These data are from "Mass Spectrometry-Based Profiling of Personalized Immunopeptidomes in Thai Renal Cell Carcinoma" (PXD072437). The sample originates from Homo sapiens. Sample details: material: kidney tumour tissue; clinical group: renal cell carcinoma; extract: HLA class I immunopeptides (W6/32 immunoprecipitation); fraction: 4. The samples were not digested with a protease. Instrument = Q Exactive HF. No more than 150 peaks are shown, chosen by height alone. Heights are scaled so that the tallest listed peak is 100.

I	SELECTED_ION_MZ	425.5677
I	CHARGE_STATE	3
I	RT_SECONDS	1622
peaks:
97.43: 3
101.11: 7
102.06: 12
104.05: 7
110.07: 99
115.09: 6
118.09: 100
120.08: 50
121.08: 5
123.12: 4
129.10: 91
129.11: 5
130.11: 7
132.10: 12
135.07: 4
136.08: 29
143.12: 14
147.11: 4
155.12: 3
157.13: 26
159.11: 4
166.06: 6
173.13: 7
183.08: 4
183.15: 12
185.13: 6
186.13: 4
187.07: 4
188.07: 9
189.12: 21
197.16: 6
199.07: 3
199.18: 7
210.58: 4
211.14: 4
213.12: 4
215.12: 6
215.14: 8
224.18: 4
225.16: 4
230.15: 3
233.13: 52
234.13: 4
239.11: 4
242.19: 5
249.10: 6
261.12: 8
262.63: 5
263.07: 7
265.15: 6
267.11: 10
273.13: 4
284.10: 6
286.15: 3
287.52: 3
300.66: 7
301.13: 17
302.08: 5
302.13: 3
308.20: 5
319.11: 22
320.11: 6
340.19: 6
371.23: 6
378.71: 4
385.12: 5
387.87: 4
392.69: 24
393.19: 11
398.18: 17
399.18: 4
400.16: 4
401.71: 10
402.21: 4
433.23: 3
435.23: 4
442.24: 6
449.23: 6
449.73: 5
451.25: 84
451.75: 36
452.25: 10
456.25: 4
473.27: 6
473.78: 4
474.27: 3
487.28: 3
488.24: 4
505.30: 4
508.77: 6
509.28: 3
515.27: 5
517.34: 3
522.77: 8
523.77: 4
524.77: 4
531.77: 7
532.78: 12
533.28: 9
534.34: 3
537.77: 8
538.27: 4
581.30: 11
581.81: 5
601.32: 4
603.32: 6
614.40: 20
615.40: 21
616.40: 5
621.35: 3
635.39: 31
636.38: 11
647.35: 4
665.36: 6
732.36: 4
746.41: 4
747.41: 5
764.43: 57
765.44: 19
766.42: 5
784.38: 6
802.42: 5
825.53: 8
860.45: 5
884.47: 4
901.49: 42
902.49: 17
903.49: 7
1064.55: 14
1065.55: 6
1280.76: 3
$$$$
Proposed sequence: LPYHETRIFV
How sure: very high
Not ruled out: none close
Elemental formula: C61H91N15O15; Theoretical neutral mass: 1273.6819 Da; Precursor mass error: -0.5 ppm; From protein: HEAT repeat-containing protein 1 (HEATR1, Q9H583); Taxon: Homo sapiens; Residues the ladder does not order: none
Ions assigned:
102.06,imm E
110.07,imm H
118.09,y(1)
120.08,imm F
121.08,imm F M+1
129.11,imm R
136.08,imm Y
183.15,a(2)
211.14,b(2)
233.13,int. PY-CO
234.13,int. PY-CO M+1
239.11,int. HE-CO
249.10,int. HE-H2O
261.12,int. PY
265.15,y(2)
267.11,int. HE
273.13,int. YH-CO
301.13,int. YH
302.13,int. YH M+1
387.87,y(9)(3+)
398.18,int. PYH
399.18,int. PYH M+1
442.24,y(7)-H2O(2+)
449.23,b(7)(2+)
449.73,b(7)(2+) M+1
451.25,y(7)(2+)
451.75,y(7)(2+) M+1
452.25,y(7)(2+) M+2
532.78,y(8)(2+)
533.28,y(8)(2+) M+1
534.34,y(4)
581.30,y(9)(2+)
581.81,y(9)(2+) M+1
635.39,y(5)
746.41,y(6)-H2O
747.41,y(6)-NH3
764.43,y(6)
765.44,y(6) M+1
884.47,y(7)-NH3
901.49,y(7)
1064.55,y(8)
1065.55,y(8) M+1